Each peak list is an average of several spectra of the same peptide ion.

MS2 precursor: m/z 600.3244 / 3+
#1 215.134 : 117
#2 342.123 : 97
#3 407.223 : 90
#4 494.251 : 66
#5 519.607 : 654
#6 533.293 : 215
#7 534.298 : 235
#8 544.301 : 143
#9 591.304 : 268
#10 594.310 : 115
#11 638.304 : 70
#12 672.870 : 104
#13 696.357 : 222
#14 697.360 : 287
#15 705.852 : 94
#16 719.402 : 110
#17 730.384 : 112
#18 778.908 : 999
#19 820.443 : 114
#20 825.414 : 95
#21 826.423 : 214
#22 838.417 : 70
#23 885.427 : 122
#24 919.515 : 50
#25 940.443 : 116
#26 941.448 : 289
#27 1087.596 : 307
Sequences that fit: {"EIPDEKPAVTKPSPYK": 0.99}
PTMs: none | Elemental formula: C82H131N19O26 | Calculated mass: 1797.9513 Da | Bond coverage: 10 of 15 | Residues whose order the peaks leave open: E1-I2, E5-K6, P7-A8, P14-K16
Explained peaks: 215.134 = a2, 342.123 = internal PDE, 407.223 = y3, 494.251 = y4, 519.607 = y14³⁺, 544.301 = y10²⁺, 591.304 = y5, 594.310 = precursor-H2O³⁺, 638.304 = internal PDEKPA, 672.870 = y12²⁺, 719.402 = y6, 730.384 = y13²⁺, 778.908 = y14²⁺, 820.443 = y7, 919.515 = y8, 1087.596 = y10

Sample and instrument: Species: Zea mays. Note that fragmentation was by CID.